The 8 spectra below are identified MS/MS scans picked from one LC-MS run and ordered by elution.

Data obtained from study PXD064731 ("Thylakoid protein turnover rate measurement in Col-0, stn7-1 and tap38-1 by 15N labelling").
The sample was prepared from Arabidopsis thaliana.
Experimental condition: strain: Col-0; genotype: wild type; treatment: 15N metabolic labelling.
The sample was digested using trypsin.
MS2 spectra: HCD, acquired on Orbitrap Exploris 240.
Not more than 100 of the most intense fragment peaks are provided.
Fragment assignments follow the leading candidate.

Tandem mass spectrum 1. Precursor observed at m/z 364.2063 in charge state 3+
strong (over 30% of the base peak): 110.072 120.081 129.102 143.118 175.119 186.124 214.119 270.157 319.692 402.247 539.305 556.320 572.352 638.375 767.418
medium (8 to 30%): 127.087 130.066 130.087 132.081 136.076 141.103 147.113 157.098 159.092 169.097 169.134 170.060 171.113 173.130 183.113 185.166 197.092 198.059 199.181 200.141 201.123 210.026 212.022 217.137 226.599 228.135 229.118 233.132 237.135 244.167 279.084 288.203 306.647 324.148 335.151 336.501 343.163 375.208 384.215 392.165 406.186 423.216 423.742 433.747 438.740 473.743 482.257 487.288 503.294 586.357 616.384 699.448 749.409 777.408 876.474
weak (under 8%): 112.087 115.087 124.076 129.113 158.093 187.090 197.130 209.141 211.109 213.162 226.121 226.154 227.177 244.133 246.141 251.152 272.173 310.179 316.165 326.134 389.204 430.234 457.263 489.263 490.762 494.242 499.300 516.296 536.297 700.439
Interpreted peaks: 129.102: y1-H2O; 130.087: y1-NH3; 147.113: y1; 217.137: a2; 226.154: y2-H2O; 244.167: y2; 392.165: b3; 423.742: y7(2+); 457.263: y8-CH4SO(2+); 487.288: y4; 489.263: y8(2+); 586.357: y5; 699.448: y6
Shortlist:
- LMM[Oxidation]IVDKPK (prob. 0.85)
- something else (prob. 0.15)
Mass error: +4.1 ppm
Residues the ladder does not order: D6-K7

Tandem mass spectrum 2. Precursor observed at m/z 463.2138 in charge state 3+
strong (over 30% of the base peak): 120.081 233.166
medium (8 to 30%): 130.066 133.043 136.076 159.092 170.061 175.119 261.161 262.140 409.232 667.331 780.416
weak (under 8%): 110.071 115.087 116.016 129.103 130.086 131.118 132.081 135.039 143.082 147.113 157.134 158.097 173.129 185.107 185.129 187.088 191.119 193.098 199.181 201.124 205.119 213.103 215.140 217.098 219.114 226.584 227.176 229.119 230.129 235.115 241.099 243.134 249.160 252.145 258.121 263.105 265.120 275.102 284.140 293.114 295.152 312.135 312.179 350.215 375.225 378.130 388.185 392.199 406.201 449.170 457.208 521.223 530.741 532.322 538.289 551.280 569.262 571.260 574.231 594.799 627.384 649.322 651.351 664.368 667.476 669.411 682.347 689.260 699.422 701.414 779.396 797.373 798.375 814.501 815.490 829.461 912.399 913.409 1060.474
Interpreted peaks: 110.071: immonium H; 120.081: immonium F; 133.043: immonium C(cam); 159.092: immonium W; 175.119: y1; 205.119: y3(2+); 230.129: a2; 258.121: b2; 295.152: y2-NH3; 312.179: y2; 378.130: internal FDD; 409.232: y3; 449.170: internal AFDD; 457.208: prec-H2O(3+); 569.262: y4; 682.347: y5; 797.373: y6; 912.399: y7
Shortlist:
- WAAFDDLC[Carbamidomethyl]PHR (prob. 0.99)
Mass error: +4.1 ppm
Residues the ladder does not order: W1-A2, A3-F4

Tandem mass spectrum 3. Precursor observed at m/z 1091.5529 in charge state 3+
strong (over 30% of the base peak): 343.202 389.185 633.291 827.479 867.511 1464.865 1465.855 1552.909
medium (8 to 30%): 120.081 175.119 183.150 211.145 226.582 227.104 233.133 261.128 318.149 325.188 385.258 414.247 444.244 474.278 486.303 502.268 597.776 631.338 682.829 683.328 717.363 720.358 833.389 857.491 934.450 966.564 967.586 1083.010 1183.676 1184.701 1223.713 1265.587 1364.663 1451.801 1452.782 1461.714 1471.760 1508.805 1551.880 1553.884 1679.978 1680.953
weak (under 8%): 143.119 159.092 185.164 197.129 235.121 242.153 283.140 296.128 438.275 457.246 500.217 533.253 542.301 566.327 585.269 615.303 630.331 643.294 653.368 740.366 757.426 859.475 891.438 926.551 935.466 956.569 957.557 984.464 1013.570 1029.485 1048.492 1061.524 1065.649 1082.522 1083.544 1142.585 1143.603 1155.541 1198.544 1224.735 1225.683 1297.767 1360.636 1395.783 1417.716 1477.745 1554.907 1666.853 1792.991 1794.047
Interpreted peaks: 120.081: immonium F; 175.119: y1; 235.121: b2; 283.140: internal PGQ; 385.258: y3; 486.303: y4; 533.253: b11(2+); 585.269: b6-NH3; 597.776: b12(2+); 633.291: b13(2+); 682.829: b14(2+); 683.328: b14(2+) M+1; 867.511: y8; 934.450: b10; 966.564: y9; 1048.492: b11-NH3; 1065.649: y10; 1225.683: y11; 1265.587: b13; 1364.663: b14; 1451.801: y13; 1477.745: b15; 1508.805: y14; 1666.853: y16
Shortlist:
- HPNPVGGGFAMEAVLESAGPEC[Carbamidomethyl]VVPGQVTPLR (prob. 0.99)
Mass error: +7.7 ppm
Protein: (thale cress) hypothetical protein (At2g36835, A0A178VTC0)
Residues: 49-80
Residues the ladder does not order: H1-P2, N3-A10, S17-A18, P20-E21, P25-V28, P30-L31
Probable co-eluting peptide: M[Oxidation]LGALQSPAINLVTTLQAPAR, 2+, precursor 1091.11. Ions: 261.128: b2; 318.149: b3; 389.185: b4; 414.247: y4; 630.331: b6; 717.363: b7; 857.491: y8; 1464.865: y14

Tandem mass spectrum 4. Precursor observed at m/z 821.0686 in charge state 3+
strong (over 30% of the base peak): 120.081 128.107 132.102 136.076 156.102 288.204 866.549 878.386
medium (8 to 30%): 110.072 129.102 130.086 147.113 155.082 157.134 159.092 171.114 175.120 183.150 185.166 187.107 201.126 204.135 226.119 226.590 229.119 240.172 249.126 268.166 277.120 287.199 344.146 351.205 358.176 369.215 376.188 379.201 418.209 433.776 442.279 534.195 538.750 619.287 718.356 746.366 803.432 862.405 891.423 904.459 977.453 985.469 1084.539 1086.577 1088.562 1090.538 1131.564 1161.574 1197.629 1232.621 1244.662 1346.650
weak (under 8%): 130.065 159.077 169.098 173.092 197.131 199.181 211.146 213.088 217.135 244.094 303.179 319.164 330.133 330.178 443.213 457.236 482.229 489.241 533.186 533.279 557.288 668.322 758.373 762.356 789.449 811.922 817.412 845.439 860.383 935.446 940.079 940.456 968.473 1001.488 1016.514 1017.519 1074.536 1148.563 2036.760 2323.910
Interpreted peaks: 110.072: immonium H; 129.102: y1-H2O; 130.086: y1-NH3; 136.076: immonium Y; 147.113: y1; 187.107: y2-NH3; 197.131: a2; 204.135: y2; 268.166: internal LPG; 319.164: y3; 351.205: a4; 369.215: internal PGLT; 379.201: b4; 482.229: y4; 489.241: y8(2+); 619.287: y5; 718.356: y6; 860.383: y7-H2O; 878.386: y7; 968.473: b9-H2O; 977.453: y8; 985.469: y17(2+); 1090.538: y9; 1161.574: y10; 1232.621: y11; 1346.650: y12
Shortlist:
- [Gln->pyro-Glu]-QLPGLTETYENAALVC[Carbamidomethyl]VHYDGK (prob. 0.99)
Mass error: +8.5 ppm
Residues the ladder does not order: Q1-G4, T6-E10

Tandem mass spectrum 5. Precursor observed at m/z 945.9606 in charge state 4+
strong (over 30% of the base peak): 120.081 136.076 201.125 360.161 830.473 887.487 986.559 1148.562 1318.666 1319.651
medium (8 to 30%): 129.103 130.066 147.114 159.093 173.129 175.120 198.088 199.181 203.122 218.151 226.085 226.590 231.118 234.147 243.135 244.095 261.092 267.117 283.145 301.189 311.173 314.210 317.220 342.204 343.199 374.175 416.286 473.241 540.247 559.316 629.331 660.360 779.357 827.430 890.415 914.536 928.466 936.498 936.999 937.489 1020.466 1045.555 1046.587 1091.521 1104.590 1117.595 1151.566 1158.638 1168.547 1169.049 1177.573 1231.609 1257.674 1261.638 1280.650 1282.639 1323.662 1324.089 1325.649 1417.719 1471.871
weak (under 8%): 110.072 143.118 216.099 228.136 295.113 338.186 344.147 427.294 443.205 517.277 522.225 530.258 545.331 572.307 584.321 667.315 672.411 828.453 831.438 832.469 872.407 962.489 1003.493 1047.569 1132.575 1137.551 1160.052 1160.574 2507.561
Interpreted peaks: 120.081: immonium F; 129.103: y1-H2O; 136.076: immonium Y; 147.114: y1; 201.125: y2-NH3; 216.099: a2; 218.151: y2; 226.085: b2-H2O; 228.136: internal GGI; 244.095: b2; 317.220: y3; 342.204: internal LLD; 344.147: internal DDL; 416.286: y4; 522.225: internal KYDD; 540.247: b5-H2O; 545.331: y5; 660.360: y6; 830.473: y8; 872.407: b8-H2O; 887.487: y9; 890.415: b8; 986.559: y10; 1003.493: b9; 1117.595: y11; 1168.547: b21-H2O(2+); 1169.049: b21-NH3(2+); 1231.609: b11; 1280.650: y12; 1324.089: b23-NH3(2+)
Shortlist:
- ENINSFQGLLDGKYDDLSEQSFYMVGGIDEVVAK (prob. 0.90)
Mass error: +6.8 ppm
Residues the ladder does not order: E1-N2, I3-G8, L10-D11, G12-F22, G27-I28
Probable co-eluting peptide: VMELVGLGYTGWFVYR, 2+, precursor 945.49. Ions: 175.120: y1; 231.118: b2; 338.186: y2; 360.161: b3; 584.321: y4; 827.430: y6; 1148.562: y9; 1261.638: y10; 1318.666: y11

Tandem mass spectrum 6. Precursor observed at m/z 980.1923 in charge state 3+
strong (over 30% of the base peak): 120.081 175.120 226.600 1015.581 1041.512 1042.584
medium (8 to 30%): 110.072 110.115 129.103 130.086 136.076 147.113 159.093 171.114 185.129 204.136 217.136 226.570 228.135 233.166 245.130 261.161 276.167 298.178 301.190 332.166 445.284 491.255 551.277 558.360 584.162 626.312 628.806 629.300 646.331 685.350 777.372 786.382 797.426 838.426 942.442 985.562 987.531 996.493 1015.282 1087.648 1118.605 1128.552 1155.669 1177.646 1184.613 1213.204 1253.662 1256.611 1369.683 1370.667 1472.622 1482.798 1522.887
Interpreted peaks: 110.072: immonium H; 120.081: immonium F; 129.103: y1-H2O; 130.086: y1-NH3; 147.113: y1; 445.284: y4; 558.360: y5; 628.806: b12(2+); 685.350: b13(2+); 777.372: b15-H2O(2+); 786.382: b15(2+); 942.442: b8; 985.562: y9; 1041.512: b9; 1042.584: y10; 1128.552: b10; 1155.669: y11; 1253.662: y24-NH3(2+); 1256.611: b12; 1369.683: b13
Shortlist:
- DATQHIFEVSAGLDSLVLGEGQILAQVK (prob. 0.90)
Mass error: +3.5 ppm
Residues the ladder does not order: D1-E8, A11-G12, D14-S15, L16-V17, E20-I23, A25-V27

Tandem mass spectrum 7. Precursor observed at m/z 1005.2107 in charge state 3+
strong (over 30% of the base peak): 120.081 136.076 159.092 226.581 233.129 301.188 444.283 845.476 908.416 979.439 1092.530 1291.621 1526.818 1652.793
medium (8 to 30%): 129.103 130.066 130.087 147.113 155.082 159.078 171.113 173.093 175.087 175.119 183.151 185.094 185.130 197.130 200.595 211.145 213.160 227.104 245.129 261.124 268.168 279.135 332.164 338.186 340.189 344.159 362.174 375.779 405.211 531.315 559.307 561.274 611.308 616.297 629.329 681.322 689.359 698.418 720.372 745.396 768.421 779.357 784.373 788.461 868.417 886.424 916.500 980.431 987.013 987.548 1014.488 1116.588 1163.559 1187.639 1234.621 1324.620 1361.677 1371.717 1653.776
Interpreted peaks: 129.103: y1-H2O; 130.087: y1-NH3; 147.113: y1; 185.130: b2; 268.168: b3-H2O; 444.283: y4; 531.315: y5; 788.461: y8; 845.476: y9; 916.500: y10; 987.013: y20(2+); 987.548: y11; 1116.588: y12; 1187.639: y13; 1526.818: y16
Shortlist:
- ALTGISAAALTASM[Oxidation]VIPEIAEAAGSGISPSLK (prob. 0.90)
Mass error: +1.6 ppm
Residues the ladder does not order: A1-L2, T3-A12, S13-I16, P17-I19, S25-I27, P29-L31

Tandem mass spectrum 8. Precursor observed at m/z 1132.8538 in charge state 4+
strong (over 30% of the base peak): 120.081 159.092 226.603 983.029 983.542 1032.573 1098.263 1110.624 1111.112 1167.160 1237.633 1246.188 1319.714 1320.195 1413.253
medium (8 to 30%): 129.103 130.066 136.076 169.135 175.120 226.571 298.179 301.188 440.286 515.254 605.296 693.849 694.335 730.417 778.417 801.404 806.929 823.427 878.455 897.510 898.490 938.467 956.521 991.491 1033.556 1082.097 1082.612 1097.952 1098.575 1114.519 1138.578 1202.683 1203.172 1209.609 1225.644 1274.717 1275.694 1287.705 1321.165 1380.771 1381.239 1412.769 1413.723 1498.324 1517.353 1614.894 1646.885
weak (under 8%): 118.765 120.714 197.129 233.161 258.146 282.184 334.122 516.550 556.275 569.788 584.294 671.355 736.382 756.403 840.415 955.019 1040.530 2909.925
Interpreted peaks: 120.081: immonium F; 136.076: immonium Y; 159.092: immonium W; 175.120: y1; 258.146: internal VTG; 298.179: internal PVT; 569.788: b8(2+); 584.294: b4; 605.296: y10-H2O(2+); 983.029: y17(2+); 991.491: b7; 1032.573: y18(2+); 1082.097: y19(2+); 1097.952: y30(3+); 1110.624: y20(2+); 1138.578: b8; 1167.160: y21(2+); 1202.683: y22(2+); 1209.609: y10-H2O; 1237.633: b9; 1246.188: y23(2+); 1319.714: y24(2+); 1412.769: y25(2+)
Shortlist:
- WLHFFM[Oxidation]LFVPVTGLWM[Oxidation]SALGVVGLALNLRAYDFVSQEIR (prob. 0.90)
Mass error: +4.9 ppm
Protein: Photosystem II D2 protein (psbD, P56761)
Residues: 267-305
Residues the ladder does not order: W1-F4, F5-L7, P10-L14, G23-I38